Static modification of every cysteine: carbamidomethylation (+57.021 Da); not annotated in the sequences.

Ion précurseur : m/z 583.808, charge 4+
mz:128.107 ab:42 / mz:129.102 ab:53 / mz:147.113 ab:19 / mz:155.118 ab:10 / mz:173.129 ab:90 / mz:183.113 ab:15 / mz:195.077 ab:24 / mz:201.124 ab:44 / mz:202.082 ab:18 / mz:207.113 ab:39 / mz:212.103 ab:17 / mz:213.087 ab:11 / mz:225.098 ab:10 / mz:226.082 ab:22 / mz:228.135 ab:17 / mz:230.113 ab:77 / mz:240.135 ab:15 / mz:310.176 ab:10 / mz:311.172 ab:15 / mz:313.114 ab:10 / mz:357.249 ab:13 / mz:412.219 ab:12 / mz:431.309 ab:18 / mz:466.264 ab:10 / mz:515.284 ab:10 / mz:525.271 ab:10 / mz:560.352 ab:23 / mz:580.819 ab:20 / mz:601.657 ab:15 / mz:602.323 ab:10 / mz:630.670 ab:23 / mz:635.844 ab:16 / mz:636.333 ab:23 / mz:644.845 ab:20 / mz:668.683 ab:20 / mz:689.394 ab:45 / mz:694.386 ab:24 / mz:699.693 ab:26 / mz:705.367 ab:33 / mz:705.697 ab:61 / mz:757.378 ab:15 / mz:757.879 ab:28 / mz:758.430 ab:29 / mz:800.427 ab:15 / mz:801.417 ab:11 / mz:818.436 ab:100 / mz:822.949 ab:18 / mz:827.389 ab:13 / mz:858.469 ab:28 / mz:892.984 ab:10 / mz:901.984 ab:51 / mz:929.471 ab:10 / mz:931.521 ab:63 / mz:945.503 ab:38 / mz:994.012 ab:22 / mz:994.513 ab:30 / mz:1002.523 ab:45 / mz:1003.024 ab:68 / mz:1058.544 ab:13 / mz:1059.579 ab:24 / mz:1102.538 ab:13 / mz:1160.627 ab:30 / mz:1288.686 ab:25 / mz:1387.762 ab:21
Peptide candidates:
- VTQNSSAEKVQTQIEEERKK (confidence 99%)
Monoisotopic mass: 2331.2030 Da
Intensity explained: 73%
Backbone bonds with an ion: 17 of 19
Species: Homo sapiens
Peak labels: 147.11 y1 +K, 431.31 y3 +RK, 560.35 y4 +E, 689.39 y5 +E, 818.44 y6 +E, 931.52 y7 +I, 466.26 y7^2+, 1059.58 y8 +Q, 1160.63 y9 +T, 580.82 y9^2+, 1288.69 y10 +Q, 644.85 y10^2+, 1387.76 y11 +V, 694.39 y11^2+, 758.43 y12^2+ +K, 822.95 y13^2+ +E, 858.47 y14^2+ +A, 901.98 y15^2+ +S, 601.66 y15^3+, 945.50 y16^2+ +S, 630.67 y16^3+, 1002.52 y17^2+ +N, 668.68 y17^3+, 201.12 b2 +VT, 129.10 y1-H2O, 800.43 y6-H2O, 801.42 y6-NH3, 635.84 y10-H2O^2+, 636.33 y10-NH3^2+, 892.98 y15-H2O^2+, 994.01 y17-NH3^2+, 183.11 b2-H2O, 311.17 b3-H2O, 173.13 a2, 202.08 internal NS, 212.10 internal TQ-H2O, 228.14 internal VQ, 230.11 internal TQ, 994.51 y17-NH3^2+ 13C, 1003.02 y17^2+ 13C

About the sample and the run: Organism of origin: Homo sapiens. The sample: clinical group: histologically normal; time: fetal; material: ovary; extract: basic reversed-phase peptide fractionation; method: basic reversed-phase fractionation, LTQ Orbitrap Elite; fraction: 22. enzyme=trypsin. Fragmentation method: HCD.